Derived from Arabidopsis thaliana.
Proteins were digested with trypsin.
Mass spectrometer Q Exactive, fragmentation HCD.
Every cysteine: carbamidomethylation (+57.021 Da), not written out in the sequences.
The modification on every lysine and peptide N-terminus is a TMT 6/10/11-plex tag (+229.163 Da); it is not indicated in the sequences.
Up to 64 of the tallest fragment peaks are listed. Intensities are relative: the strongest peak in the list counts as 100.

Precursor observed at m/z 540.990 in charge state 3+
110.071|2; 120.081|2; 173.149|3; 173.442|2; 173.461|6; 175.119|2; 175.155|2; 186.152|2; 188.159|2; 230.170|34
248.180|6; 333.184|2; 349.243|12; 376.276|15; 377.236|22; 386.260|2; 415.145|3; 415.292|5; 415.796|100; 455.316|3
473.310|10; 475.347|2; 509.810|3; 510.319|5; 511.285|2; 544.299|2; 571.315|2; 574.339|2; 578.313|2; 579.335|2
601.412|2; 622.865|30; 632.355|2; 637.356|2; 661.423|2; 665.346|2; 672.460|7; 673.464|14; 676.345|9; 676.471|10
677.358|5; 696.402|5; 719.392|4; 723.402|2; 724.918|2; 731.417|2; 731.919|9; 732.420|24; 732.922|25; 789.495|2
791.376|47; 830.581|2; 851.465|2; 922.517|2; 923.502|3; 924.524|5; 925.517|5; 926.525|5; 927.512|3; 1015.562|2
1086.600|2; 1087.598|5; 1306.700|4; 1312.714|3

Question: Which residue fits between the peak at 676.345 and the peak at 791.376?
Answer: The observed gap, 115.031, agrees with the residue mass of aspartate (D), 115.027.

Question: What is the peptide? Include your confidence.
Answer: FPSDDPKK
Certainty: 98%

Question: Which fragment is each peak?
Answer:
120.081 → immonium F
230.170 → intact tag
349.243 → a1
376.276 → y1
377.236 → b1
415.145 → int(PSDD)
415.796 → y3(2+)
455.316 → int(PK)
473.310 → y4(2+)
574.339 → y6(2+)
622.865 → y7(2+)
676.345 → b4
791.376 → b5
830.581 → y3